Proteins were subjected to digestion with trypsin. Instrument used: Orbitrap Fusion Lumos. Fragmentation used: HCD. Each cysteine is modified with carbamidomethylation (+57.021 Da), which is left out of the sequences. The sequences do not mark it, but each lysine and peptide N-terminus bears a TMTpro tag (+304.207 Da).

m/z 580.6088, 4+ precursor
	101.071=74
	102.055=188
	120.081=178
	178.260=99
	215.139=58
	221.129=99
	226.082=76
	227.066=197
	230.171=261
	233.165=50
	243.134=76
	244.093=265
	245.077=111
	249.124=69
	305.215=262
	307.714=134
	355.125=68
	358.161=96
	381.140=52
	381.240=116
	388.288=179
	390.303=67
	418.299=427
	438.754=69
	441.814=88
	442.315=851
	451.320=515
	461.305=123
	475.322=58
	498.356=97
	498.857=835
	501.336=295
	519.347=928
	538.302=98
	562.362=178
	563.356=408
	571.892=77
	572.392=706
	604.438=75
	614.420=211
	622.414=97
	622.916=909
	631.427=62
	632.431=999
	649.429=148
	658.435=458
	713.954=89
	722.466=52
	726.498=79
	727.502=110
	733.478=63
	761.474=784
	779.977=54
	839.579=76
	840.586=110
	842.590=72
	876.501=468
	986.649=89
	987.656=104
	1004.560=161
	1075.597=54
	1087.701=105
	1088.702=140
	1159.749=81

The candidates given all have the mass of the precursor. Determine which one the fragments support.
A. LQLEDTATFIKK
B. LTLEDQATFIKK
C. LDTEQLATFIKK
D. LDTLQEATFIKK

Result: B, LTLEDQATFIKK. Ion matches (b and y): 9 for A, 15 for B, 9 for C and 9 for D.

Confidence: 99%
Peak annotations: {"101.071": "imm Q", "102.055": "imm E", "120.081": "imm F", "215.139": "int. TL", "221.129": "int. TF-CO", "227.066": "int. ED-H2O", "243.134": "int. LE", "244.093": "int. DQ", "245.077": "int. ED", "249.124": "int. TF", "305.215": "cleaved tag", "358.161": "int. LED", "390.303": "a1", "418.299": "b1", "442.315": "y2²⁺", "451.320": "y1", "498.857": "y3²⁺", "501.336": "b2-H2O", "519.347": "b2", "572.392": "y4²⁺", "604.438": "a3", "614.420": "b3-H2O", "622.916": "y5²⁺", "632.431": "b3", "649.429": "y6-H2O²⁺", "658.435": "y6²⁺", "713.954": "y7-NH3²⁺", "722.466": "y7²⁺", "733.478": "a4", "761.474": "b4", "779.977": "y8²⁺", "876.501": "b5", "1004.560": "b6", "1075.597": "b7"}